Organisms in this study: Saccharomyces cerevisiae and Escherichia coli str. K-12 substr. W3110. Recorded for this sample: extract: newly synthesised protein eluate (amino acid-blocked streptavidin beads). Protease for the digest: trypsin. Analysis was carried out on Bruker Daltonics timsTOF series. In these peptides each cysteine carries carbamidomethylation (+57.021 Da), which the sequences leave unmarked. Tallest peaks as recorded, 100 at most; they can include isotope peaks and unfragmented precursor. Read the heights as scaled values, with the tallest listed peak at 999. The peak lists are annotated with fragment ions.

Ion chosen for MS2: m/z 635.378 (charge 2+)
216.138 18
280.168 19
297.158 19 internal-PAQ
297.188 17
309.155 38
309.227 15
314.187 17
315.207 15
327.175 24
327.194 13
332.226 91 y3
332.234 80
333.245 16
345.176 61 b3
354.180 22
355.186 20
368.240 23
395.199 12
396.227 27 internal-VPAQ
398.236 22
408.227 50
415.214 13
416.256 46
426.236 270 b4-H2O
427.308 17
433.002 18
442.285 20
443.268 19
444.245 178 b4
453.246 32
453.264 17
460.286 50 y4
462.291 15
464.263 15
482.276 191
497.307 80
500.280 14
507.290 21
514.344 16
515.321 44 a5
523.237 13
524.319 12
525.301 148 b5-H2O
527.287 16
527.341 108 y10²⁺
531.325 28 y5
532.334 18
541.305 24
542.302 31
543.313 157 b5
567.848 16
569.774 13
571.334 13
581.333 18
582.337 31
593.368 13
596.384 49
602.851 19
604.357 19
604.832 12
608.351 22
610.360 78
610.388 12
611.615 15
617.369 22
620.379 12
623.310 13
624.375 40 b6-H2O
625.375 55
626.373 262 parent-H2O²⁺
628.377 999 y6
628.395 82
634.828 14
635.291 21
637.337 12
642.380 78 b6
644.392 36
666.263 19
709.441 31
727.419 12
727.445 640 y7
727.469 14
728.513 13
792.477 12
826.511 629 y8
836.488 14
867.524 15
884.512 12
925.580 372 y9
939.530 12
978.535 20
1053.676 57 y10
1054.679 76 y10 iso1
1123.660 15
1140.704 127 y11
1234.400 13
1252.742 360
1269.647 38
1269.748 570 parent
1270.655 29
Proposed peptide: ESKVVVPAQGKK - 0.99
PTMs: none; Formula: C56H100N16O17; Theoretical neutral mass: 1268.7452 Da; Matched intensity: 69%; Backbone bonds with an ion: 9 of 11; Source protein: Isocitrate dehydrogenase [NADP] (icd, P08200); Position in protein: 2-13